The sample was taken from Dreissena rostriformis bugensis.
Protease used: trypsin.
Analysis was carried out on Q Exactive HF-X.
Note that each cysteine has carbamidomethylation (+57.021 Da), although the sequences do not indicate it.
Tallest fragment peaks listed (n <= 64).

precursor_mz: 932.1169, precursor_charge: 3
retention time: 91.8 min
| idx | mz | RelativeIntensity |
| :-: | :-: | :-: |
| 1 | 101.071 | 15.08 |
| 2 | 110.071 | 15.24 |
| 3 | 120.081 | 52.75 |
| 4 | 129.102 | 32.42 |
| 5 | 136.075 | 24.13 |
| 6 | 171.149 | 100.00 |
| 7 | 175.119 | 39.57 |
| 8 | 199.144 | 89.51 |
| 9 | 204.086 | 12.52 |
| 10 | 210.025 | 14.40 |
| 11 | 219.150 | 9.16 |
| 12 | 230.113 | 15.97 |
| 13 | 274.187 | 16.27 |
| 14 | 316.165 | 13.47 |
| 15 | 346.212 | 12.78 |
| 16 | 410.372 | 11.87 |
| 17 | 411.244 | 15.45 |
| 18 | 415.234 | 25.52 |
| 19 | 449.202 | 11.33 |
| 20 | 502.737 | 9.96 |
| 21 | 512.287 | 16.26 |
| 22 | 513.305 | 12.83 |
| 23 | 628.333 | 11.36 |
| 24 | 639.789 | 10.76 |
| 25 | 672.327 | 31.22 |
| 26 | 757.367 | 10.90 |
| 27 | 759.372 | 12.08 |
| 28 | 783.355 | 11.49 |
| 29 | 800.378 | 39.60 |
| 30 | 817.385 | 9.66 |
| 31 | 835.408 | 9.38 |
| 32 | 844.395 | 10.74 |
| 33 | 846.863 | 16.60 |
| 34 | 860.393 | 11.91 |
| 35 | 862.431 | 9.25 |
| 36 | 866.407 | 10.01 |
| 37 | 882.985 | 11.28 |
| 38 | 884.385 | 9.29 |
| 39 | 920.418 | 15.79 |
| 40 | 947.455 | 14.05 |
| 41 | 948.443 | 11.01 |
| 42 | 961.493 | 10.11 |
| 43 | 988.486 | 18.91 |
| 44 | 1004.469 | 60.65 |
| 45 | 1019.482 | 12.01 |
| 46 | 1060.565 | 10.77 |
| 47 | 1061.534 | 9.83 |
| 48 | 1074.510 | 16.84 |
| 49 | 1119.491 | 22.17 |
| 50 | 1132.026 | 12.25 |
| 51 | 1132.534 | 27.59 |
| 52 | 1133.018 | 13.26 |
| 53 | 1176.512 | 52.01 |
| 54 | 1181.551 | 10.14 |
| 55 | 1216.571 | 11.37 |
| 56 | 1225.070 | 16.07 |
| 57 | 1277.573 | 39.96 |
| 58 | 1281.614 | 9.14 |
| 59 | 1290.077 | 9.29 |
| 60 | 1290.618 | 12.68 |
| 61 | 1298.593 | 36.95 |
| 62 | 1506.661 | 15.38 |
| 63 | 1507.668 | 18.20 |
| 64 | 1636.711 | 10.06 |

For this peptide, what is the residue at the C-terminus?
That is arginine (R).

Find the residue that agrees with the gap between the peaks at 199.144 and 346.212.
A residue mass of 147.068, that of phenylalanine (F), matches the observed gap of 147.068.

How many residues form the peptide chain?
The peptide has 25 residues.

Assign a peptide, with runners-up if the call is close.
VVFSVDGDKLVETQTGDGFQCTHVR
Chance of being right: 0.99

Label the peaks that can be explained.
175.119 is y1; 274.187 is y2; 411.244 is y3; 512.287 is y4; 672.327 is y5; 800.378 is y6; 947.455 is y7; 1004.469 is y8; 502.737 is y8 2+; 1119.491 is y9; 1176.512 is y10; 1277.573 is y11; 1506.661 is y13; 988.486 is y17 2+; 1074.510 is y19 2+; 1132.026 is y20 2+; 1181.551 is y21 2+; 1225.070 is y22 2+; 1298.593 is y23 2+; 199.144 is b2; 346.212 is b3; 1060.565 is b10; 783.355 is y6-NH3; 1216.571 is y22-NH3 2+; 1290.077 is y23-NH3 2+; 415.234 is b4-H2O; 1133.018 is b21-H2O 2+; 171.149 is a2; 230.113 is internal TQ; 449.202 is internal FSVD; 101.071 is imm Q; 110.071 is imm H; 120.081 is imm F; 1132.534 is y20 2+ M+1; 1507.668 is y13 M+1

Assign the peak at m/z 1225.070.
The identity of the m/z 1225.070 peak is y22 2+: the last 22 residues (SVDGDKLVETQTGDGFQCTHVR), charge 2+.

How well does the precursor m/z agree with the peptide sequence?
The deviation from the calculated m/z of 932.1203 is -3.7 ppm.

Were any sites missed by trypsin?
The enzyme failed to cut after K9, giving a count of 1.

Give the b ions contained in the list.
b2, b3 and b10.